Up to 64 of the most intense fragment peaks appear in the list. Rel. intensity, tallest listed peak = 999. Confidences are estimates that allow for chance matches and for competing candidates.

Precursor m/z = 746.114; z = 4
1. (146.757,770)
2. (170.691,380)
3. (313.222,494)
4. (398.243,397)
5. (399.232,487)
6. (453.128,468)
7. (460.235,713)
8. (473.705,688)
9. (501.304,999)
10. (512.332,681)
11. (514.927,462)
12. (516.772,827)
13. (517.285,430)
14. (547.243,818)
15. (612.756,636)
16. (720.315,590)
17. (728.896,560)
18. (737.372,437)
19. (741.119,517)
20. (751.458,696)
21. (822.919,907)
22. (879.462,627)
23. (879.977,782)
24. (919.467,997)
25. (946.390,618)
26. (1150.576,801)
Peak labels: {"y5": 501.304, "y7": 751.458, "y14^2": 728.896, "y16^2": 822.919, "y17^2": 879.462, "b8": 946.390, "b8^2": 473.705, "b9^2": 547.243, "b10^2": 612.756}
ID: EHHDDLAQFMLGMGYATEALHLPGISK
ID confidence: probable
Mods: none | Calculated monoisotopic mass: 2980.4211 Da | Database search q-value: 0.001

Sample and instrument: Sampled organism(s): Arabidopsis thaliana. Proteins were proteolysed with trypsin.